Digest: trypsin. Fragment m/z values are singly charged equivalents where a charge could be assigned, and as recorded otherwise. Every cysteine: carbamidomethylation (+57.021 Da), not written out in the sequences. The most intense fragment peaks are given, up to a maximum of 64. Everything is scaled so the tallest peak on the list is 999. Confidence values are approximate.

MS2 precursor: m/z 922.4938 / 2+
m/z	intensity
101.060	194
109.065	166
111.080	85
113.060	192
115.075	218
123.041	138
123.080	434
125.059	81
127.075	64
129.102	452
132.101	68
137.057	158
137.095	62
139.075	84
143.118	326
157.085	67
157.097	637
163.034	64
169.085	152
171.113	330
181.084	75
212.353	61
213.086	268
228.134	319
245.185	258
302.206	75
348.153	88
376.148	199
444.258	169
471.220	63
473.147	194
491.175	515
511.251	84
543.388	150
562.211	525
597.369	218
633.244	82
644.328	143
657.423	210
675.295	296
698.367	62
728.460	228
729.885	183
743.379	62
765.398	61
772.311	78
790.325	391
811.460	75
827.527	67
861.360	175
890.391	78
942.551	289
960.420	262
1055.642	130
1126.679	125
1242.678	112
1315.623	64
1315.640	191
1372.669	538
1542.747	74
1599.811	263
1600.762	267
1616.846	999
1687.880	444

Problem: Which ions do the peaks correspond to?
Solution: y15 1616.846 | b1 157.097 | int(PDYDA) 562.211 | int(PDYD) 491.175 | a1 129.102 | y16 1687.880 | b2 228.134 | int(PDYDAL) 675.295 | y9 942.551 | y2 245.185 | y7 728.460 | y6 657.423 | int(PDY) 376.148 | y5 543.388 | y10 1055.642 | y11 1126.679 | y3 302.206 | y1 132.101 | y8 827.527

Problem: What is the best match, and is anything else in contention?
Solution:
1. (carb)-LAPDYDALDVANKIGII (strong)

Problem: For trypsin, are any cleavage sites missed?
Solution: The sequence shows 1: after K13.

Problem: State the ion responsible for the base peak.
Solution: The peak at m/z 1616.846 is assigned to y15, which represents the last 15 residues (PDYDALDVANKIGII), charge 1+.